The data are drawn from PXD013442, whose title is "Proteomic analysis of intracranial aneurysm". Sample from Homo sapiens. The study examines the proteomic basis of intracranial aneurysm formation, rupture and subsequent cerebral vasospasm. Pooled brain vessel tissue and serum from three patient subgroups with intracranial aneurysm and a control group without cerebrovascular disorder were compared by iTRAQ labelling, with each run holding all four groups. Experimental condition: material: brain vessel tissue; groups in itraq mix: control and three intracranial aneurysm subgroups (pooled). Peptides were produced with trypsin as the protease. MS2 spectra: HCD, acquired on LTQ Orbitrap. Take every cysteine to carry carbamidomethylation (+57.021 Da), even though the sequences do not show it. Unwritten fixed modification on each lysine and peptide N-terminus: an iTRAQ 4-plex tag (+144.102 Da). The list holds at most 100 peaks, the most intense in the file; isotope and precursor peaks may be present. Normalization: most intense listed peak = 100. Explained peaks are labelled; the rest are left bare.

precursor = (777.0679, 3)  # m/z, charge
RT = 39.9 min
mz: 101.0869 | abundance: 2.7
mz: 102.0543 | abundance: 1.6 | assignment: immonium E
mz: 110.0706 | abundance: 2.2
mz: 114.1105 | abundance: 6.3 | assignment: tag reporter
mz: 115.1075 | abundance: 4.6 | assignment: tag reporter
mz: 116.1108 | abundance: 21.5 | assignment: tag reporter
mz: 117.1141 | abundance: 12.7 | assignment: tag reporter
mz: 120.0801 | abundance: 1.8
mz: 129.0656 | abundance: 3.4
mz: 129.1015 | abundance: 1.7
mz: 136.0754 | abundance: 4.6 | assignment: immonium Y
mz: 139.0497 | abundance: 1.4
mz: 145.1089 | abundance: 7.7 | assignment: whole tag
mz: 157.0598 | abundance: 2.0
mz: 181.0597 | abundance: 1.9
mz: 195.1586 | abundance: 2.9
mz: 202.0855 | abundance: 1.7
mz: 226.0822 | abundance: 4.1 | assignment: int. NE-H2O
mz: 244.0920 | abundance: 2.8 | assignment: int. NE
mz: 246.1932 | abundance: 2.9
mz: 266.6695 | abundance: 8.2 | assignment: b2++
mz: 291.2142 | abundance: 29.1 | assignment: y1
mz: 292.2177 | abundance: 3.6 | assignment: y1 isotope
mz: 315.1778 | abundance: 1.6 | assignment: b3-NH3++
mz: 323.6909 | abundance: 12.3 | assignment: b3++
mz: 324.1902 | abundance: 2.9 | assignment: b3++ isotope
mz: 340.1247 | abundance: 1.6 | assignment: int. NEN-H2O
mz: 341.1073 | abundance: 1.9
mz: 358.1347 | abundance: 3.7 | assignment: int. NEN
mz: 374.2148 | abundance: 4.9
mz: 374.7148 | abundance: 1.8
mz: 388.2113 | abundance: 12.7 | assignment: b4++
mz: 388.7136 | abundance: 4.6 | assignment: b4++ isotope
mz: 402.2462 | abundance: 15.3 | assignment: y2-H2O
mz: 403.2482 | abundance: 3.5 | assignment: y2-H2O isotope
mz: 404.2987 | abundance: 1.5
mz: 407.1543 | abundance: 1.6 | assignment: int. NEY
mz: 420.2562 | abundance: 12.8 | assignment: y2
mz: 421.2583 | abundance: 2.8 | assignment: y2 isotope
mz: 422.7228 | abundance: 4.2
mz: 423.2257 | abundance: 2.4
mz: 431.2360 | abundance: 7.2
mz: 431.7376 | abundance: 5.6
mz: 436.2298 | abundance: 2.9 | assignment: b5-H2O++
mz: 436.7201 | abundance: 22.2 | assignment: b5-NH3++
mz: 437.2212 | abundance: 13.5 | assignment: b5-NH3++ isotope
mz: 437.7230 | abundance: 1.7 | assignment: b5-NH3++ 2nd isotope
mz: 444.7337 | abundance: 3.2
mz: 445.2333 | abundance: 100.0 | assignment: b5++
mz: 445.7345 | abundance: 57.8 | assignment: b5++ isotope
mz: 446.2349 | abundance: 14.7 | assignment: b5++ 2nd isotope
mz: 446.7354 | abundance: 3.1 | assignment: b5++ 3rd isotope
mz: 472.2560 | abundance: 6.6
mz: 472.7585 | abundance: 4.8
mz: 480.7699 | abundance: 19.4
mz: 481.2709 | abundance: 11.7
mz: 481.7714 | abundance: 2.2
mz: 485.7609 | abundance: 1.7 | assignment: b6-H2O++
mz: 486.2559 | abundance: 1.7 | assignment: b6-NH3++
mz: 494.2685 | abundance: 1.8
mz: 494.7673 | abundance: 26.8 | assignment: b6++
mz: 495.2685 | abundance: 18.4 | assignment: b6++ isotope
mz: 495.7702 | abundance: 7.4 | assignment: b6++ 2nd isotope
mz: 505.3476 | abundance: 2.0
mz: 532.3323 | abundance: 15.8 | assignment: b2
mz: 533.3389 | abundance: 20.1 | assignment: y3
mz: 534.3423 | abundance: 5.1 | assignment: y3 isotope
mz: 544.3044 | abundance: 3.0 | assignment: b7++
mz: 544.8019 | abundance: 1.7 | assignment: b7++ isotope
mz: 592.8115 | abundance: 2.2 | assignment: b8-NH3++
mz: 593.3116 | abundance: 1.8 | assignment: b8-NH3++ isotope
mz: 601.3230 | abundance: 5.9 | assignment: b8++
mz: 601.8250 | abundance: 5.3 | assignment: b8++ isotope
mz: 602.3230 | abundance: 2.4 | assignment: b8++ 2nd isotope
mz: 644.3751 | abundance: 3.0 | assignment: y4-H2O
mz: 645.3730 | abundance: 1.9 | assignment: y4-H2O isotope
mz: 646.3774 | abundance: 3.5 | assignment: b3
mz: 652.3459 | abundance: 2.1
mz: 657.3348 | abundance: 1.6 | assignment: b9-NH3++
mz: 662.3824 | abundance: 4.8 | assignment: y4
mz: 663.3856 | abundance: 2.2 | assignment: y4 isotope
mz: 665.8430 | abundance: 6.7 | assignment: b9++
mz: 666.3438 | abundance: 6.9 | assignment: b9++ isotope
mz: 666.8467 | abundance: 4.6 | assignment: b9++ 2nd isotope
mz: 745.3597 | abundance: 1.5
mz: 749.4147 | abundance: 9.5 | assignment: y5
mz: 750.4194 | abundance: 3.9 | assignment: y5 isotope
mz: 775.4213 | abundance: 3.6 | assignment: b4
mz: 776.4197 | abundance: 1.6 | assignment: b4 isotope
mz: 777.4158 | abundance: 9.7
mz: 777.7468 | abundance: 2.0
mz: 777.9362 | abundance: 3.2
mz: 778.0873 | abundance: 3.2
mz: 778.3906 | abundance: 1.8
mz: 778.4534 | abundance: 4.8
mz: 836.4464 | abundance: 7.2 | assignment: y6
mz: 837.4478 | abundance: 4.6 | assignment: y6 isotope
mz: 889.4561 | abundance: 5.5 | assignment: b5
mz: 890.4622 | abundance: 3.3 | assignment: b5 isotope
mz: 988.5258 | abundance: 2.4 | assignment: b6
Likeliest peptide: KDNENVVNEYSSELEK
Match confidence: very strong, 99%
PTMs: only the fixed ones | Monoisotopic mass: 2328.1811 Da | Backbone bonds with an ion: 14 of 15 | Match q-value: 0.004 | From protein: Fibrinogen beta chain (FGB, P02675) | Protein's organism: Homo sapiens | Neutral mass: 2328.182 Da | Peptide ends: one end was not made by the enzyme